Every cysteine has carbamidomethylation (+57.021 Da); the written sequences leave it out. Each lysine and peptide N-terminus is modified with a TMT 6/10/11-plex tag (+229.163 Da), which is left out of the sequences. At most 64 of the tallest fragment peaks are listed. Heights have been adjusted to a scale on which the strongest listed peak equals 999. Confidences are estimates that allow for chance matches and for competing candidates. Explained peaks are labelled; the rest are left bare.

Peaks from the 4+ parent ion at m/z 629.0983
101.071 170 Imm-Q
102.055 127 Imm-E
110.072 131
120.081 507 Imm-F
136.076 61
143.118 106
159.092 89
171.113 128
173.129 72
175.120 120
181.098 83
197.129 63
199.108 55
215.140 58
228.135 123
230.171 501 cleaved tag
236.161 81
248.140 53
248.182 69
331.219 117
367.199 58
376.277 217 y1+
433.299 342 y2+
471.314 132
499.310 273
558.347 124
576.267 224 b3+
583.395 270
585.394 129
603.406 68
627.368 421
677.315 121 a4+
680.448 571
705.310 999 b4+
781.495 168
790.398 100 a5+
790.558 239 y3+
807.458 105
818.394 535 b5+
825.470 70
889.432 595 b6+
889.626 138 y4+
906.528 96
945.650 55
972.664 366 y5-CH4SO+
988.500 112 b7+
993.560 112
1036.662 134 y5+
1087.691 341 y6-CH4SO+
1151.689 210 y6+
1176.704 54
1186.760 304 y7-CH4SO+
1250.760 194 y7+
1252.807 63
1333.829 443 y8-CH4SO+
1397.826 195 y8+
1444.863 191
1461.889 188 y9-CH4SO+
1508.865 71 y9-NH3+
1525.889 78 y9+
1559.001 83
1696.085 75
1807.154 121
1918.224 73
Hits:
- CGEEIAVQFVDM(ox)VKGK 0.99
Modified residues: oxidation on M12 | Calculated monoisotopic mass: 2512.3638 Da | Matched intensity: 61% | Backbone bonds with an ion: 13 of 15 | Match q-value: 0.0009 | Neutral mass: 2512.364 Da | Order taken from the database: C1-E3

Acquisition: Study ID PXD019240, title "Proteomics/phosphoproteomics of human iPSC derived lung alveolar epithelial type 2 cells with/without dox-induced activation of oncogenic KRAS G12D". The sample derives from Homo sapiens. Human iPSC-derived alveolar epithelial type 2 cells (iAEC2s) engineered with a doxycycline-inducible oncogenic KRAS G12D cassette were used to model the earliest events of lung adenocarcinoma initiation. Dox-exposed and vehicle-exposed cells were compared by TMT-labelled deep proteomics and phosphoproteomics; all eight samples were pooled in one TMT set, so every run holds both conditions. Recorded for this sample: strain: iPSC line with NKX2-1 GFP and SFTPC tdTomato reporters; material: iPSC-derived alveolar epithelial type 2 cells; genotype: doxycycline-inducible KRAS G12D in AAVS1; extract: whole proteome; tmt mix: doxycycline vs vehicle. Proteins were digested with trypsin. Run on Q Exactive HF-X. These are deconvoluted peaks, so an ion of higher charge, the precursor included, can appear at its 1+ m/z.